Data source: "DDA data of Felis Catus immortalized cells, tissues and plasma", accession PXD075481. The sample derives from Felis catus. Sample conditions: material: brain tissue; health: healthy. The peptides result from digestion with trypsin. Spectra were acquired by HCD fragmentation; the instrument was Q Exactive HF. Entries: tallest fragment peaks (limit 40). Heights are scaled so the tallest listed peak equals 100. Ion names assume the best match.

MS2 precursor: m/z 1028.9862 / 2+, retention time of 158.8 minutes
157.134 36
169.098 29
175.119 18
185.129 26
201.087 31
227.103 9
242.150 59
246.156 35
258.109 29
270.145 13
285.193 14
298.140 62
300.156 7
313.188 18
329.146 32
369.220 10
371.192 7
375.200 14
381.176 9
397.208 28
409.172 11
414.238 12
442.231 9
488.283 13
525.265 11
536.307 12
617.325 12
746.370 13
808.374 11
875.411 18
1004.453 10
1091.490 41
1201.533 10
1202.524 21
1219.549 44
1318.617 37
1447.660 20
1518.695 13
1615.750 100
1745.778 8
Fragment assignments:
175.119	y1 +R
246.156	y2 +A
375.200	y3 +E
488.283	y4 +I
617.325	y5 +E
746.370	y6 +E
875.411	y7 +E
1004.453	y8 +E
1091.490	y9 +S
1219.549	y10 +Q
1318.617	y11 +V
1447.660	y12 +E
1518.695	y13 +A
1615.750	y14 +P
808.374	y14 2+
185.129	b2 +AI
242.150	b3 +G
313.188	b4 +A
442.231	b5 +E
1201.533	y10-H2O
1202.524	y10-NH3
157.134	a2
285.193	a4
414.238	a5
169.098	PA internal
201.087	AE internal
227.103	EP internal
258.109	GAE internal
298.140	AEP internal
300.156	AEV internal
371.192	IGAE internal
397.208	PAEV internal
525.265	PAEVQ internal
Best match: AIGAEPAEVQSEEEEIEAR
Confidence: confident
Modified residues: none
Calculated monoisotopic mass: 2055.9597 Da
Error: -0.9 ppm
Backbone bonds with an ion: 17 of 18
From protein: Microtubule-associated protein (MAP2, A0ABI7YUH5)
Position in protein: 1398-1416
Species: Felis catus